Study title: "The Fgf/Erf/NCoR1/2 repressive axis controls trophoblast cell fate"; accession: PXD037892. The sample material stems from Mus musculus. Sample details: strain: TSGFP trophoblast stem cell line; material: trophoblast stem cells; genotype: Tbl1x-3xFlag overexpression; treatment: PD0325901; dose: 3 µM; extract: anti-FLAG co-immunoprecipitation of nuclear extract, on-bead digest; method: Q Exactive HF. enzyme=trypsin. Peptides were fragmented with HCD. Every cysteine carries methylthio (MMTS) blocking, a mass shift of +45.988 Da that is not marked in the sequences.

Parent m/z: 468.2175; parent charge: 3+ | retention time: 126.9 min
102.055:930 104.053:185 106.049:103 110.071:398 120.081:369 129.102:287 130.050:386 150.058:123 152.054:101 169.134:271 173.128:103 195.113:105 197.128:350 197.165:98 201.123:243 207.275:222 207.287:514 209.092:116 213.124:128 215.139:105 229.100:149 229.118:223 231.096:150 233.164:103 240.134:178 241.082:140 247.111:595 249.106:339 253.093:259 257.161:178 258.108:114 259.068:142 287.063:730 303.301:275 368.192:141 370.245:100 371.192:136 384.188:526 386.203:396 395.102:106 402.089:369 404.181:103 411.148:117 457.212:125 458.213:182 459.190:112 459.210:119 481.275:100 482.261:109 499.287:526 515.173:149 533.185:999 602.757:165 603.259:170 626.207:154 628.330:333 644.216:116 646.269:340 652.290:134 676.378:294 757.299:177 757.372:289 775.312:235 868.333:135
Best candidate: KQELEEICHDL
Certainty: high
Other contenders: none in contention
Mods: only the fixed ones
Formula: C58H95N15O21S2
Theoretical neutral mass: 1401.6268 Da
Intensity explained: 45%
Backbone bonds with an ion: 7 of 10
Protein match: Myosin-9 (Myh9, Q8VDD5)
Peak assignments: 384.188 = y3; 533.185 = y4; 646.269 = y5; 775.312 = y6; 257.161 = b2; 386.203 = b3; 499.287 = b4; 628.330 = b5; 757.372 = b6; 229.118 = y2-18; 515.173 = y4-18; 757.299 = y6-18; 240.134 = b2-17; 120.081 = b2-18^2; 368.192 = b3-18; 481.275 = b4-18; 482.261 = b4-17; 371.192 = internal QEL; 402.089 = internal CHD; 102.055 = E immonium; 110.071 = H immonium